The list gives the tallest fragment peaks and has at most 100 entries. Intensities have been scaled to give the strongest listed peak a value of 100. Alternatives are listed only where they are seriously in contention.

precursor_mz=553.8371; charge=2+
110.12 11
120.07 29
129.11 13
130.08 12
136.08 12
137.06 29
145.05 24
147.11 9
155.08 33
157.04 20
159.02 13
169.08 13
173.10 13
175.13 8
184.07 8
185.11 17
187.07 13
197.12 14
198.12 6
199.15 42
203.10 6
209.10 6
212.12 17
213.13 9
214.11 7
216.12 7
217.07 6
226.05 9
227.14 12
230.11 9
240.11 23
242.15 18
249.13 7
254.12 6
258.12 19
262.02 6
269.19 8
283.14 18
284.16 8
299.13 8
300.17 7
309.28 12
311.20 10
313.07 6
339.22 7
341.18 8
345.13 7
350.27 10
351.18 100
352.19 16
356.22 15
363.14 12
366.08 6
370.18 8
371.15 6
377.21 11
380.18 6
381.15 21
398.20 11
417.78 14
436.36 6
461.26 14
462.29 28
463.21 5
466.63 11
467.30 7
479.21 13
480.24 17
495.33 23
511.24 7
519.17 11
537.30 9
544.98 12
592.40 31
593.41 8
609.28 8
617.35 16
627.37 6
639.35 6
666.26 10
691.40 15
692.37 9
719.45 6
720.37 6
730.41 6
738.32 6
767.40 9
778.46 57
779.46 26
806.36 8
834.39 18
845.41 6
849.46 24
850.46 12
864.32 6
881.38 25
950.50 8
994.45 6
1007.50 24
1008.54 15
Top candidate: VGTASVLQPVK[Label:13C(6)15N(2)] (99%)
Modified residues: a heavy SILAC label on K11 | Elemental formula: C43[13C]6H87N11[15N]2O15 | Monoisotopic mass: 1105.6587 Da | Intensity explained: 41% | Cleavages seen: 10 of 10 | Precursor neutral mass: 1105.660 Da | Order taken from the database: none
Assigned peaks: 155.08 y1 +K[Label:13C(6)15N(2)], 254.12 y2 +V, 351.18 y3 +P, 479.21 y4 +Q, 592.40 y5 +L, 691.40 y6 +V, 778.46 y7 +S, 849.46 y8 +A, 950.50 y9 +T, 1007.50 y10 +G, 157.04 b2 +VG, 258.12 b3 +T, 137.06 y1-H2O, 461.26 y4-H2O, 240.11 b3-H2O, 311.20 b4-H2O, 398.20 b5-H2O, 738.32 b8-H2O, 129.11 a2, 230.11 a3, 544.98 prec-H2O^2+, 352.19 y3 iso1, 593.41 y5 iso1, 692.37 y6 iso1, 779.46 y7 iso1, 850.46 y8 iso1, 1008.54 y10 iso1

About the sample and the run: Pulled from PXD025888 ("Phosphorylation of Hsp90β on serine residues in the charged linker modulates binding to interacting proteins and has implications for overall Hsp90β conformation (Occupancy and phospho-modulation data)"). Species of origin: Homo sapiens. MS used: Orbitrap Fusion. Fragment masses are of low resolution, good to about 0.5 m/z.